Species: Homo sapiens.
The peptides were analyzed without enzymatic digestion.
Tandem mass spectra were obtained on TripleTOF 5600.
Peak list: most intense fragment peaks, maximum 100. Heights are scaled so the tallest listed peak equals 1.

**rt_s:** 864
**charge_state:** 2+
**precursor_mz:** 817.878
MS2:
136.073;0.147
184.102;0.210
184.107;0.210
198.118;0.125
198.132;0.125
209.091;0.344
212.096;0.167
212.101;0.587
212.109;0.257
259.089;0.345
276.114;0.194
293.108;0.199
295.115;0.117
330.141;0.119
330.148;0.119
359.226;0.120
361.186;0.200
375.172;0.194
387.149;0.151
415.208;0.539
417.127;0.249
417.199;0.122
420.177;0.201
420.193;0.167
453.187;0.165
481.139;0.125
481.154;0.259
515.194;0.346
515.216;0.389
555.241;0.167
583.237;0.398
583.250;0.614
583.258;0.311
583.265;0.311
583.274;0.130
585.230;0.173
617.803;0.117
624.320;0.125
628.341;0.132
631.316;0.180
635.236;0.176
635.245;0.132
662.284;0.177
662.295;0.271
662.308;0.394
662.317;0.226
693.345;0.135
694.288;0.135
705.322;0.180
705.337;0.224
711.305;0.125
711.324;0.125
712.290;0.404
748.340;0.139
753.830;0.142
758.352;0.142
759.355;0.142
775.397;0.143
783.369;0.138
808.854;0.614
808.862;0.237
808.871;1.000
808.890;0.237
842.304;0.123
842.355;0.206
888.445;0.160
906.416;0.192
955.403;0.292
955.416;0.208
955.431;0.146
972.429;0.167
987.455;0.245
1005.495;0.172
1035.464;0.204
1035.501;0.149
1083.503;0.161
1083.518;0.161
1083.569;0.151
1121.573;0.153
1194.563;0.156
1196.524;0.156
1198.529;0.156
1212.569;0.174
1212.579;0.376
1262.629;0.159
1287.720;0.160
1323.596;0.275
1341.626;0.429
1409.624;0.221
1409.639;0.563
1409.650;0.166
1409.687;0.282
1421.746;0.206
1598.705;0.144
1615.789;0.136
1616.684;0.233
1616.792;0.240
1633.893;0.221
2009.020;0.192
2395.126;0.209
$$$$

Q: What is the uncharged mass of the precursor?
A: Subtract 1.00728 from the m/z and multiply the result by 2: 1633.741 Da.

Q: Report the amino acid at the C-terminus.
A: That is glutamate (E).

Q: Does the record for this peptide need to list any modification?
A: Nope.

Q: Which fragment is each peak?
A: 276.114 y2, 662.295 y5, 775.397 y6, 906.416 y7, 1035.464 y8, 1198.529 y9, 1409.624 y11, 705.322 y11(2+), 753.830 y12(2+), 259.089 y2-NH3, 387.149 y3-H2O, 758.352 y6-NH3, 888.445 y7-H2O, 209.091 b2-NH3, 420.193 b4-NH3, 583.250 b5-NH3, 711.305 b6-H2O, 712.290 b6-NH3, 842.355 b7-H2O, 955.431 b8-H2O, 1083.518 b9-H2O, 1212.569 b10-H2O, 1341.626 b11-H2O, 198.118 a2, 808.871 prec-H2O(2+), 635.245 PNYEM internal, 748.340 PNYEML internal, 136.073 imm(Y)

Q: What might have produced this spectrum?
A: {"QPPNYEMLKEEQE": 0.99}

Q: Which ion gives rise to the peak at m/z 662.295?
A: The ion y5 gives the peak at m/z 662.295; it corresponds to the last 5 residues (KEEQE), charge 1+.